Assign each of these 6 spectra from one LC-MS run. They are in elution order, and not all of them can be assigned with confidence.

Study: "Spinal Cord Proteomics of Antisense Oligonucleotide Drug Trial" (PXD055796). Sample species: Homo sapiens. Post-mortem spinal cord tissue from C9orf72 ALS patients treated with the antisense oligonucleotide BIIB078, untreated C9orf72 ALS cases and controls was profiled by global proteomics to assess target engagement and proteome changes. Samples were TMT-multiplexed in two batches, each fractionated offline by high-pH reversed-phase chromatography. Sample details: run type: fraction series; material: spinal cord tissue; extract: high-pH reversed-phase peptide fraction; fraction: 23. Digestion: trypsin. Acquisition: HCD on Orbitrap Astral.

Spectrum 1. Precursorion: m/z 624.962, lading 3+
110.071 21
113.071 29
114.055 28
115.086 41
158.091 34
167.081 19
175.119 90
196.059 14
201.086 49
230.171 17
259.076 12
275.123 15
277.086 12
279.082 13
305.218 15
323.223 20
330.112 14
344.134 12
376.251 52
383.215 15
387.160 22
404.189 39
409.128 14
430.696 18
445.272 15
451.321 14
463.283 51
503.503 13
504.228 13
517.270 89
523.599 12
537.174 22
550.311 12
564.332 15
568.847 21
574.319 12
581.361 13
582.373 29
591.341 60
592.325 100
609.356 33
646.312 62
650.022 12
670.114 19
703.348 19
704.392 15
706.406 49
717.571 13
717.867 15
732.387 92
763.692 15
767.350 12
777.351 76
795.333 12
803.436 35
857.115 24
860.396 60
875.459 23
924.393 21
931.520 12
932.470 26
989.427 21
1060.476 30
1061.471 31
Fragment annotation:
mz,ion
158.09,y1-NH3
175.12,y1
201.09,internal-AE
259.08,internal-EM[+15.9949]-H2O
277.09,internal-EM[+15.9949]
279.08,internal-M[+15.9949]M
376.25,b1
387.16,y3-NH3
404.19,y3
445.27,b2-H2O
463.28,b2
517.27,y4
564.33,a3
574.32,b3-H2O
592.33,b3
646.31,y5
732.39,b4-NH3
777.35,y6
860.40,y7-CH4SO
924.39,y7
932.47,b6-NH3
989.43,y8-CH4SO
1060.48,y9-CH4SO
1061.47,y9-CH4SO 13C
Peptide matches:
  [+304.2071]-ASER[+0.9840]AEM[+15.9949]MELNDR | probable

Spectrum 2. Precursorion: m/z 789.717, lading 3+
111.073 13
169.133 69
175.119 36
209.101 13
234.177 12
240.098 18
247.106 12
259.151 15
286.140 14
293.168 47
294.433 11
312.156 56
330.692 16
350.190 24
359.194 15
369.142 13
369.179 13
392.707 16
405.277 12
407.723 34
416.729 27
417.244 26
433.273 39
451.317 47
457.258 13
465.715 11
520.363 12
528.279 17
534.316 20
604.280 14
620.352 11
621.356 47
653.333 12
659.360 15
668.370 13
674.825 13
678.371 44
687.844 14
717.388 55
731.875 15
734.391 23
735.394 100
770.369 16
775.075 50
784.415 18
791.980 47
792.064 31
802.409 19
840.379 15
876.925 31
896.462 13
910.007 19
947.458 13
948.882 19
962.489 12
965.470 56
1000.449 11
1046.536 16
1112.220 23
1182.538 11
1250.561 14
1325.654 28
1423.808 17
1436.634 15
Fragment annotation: none
Peptide matches: none found

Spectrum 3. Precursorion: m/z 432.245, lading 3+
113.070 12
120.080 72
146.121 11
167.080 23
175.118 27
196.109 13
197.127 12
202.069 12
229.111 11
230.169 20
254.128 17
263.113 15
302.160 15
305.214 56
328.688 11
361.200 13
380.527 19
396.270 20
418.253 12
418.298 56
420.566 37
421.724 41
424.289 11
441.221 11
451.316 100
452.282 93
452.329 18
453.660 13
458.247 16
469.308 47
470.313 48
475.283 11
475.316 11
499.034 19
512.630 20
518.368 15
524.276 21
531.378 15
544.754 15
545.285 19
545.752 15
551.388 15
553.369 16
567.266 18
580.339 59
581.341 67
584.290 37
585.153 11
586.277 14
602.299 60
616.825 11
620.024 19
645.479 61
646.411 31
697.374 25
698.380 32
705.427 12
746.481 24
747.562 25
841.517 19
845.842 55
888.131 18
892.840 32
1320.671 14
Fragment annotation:
mz,ion
120.08,F immonium
175.12,y1
305.21,cleaved tag
361.20,y2
424.29,a1
441.22,y3-NH3
452.28,b1
458.25,y3
545.29,y4
580.34,b2
584.29,y5-H2O
602.30,y5
697.37,y6-H2O
Peptide matches:
  [+304.2071]-FQIGSPWR | favoured
  [+304.2071]-FQLGSPWR | outside chance
These differ only by I and L, which have the same mass.

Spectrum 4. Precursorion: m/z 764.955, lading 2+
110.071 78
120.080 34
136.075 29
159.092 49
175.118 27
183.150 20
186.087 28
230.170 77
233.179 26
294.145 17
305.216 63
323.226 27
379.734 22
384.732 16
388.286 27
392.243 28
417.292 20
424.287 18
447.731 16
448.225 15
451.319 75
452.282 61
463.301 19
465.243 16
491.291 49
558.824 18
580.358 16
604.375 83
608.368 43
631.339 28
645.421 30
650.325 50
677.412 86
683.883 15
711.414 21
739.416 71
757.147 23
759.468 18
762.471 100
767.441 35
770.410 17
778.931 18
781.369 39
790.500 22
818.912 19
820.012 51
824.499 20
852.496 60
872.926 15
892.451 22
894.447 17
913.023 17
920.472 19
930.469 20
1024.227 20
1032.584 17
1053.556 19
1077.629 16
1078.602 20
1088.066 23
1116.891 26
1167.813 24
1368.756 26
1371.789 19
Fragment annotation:
mz,ion
120.08,F immonium
305.22,cleaved tag
424.29,a1
451.32,y1
452.28,b1
580.36,y2
608.37,b3
677.41,y3
711.41,a4
739.42,b4
790.50,y4
824.50,a5
852.50,b5
1077.63,y7
1078.60,b7
Peptide matches:
  [+304.2071]-FVGMLPEK[+304.2071] | secure

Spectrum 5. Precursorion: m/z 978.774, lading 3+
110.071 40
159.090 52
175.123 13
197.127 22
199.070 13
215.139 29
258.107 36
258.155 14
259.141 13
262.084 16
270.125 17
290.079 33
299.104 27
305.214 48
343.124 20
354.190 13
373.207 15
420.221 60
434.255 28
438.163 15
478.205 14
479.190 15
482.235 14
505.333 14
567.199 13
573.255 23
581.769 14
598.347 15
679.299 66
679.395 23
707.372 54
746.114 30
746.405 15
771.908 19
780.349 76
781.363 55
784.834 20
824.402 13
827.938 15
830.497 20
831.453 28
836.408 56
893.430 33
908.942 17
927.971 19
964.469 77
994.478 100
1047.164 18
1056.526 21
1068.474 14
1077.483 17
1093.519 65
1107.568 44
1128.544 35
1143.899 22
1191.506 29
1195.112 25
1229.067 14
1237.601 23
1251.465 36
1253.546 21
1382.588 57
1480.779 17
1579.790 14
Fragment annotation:
mz,ion
159.09,W immonium
197.13,internal-IT-H2O
215.14,internal-IT
258.11,internal-EQ
258.16,y2-H2O
259.14,y2-NH3
262.08,internal-C[+57.0215]E-CO
290.08,internal-C[+57.0215]E
305.21,cleaved tag
373.21,internal-TITG
420.22,y4
434.26,b1
679.30,y7
707.37,b3
780.35,y8
836.41,b4
893.43,y9
964.47,b5
994.48,y10
1093.52,b6
1107.57,y11
1253.55,b7
1382.59,b8
Peptide matches:
  [+304.2071]-ELC[+57.0215]EQEC[+57.0215]EWEEITITGSDGSTR picked at isotope +1 | secure

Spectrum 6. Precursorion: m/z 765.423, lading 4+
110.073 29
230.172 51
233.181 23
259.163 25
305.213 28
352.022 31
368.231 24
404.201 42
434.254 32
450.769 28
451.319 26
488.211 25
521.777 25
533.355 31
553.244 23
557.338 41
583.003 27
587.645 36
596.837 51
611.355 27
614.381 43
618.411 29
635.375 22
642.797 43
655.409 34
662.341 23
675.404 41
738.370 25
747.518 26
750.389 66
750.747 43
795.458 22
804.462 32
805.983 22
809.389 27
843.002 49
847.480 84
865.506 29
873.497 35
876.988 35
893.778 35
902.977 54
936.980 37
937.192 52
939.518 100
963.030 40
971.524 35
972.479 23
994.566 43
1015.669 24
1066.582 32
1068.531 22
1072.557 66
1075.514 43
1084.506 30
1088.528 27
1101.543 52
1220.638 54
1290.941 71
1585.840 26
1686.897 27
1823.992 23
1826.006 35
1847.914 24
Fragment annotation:
mz,ion
110.07,H immonium
305.21,cleaved tag
451.32,y1
614.38,y2
738.37,b4
795.46,y8-H2O++
804.46,y8++
972.48,b6
Peptide matches:
  [+304.2071]-MSNTSFVIQHFADK[+304.2071]VEYK[+304.2071] picked at isotope +2 | favoured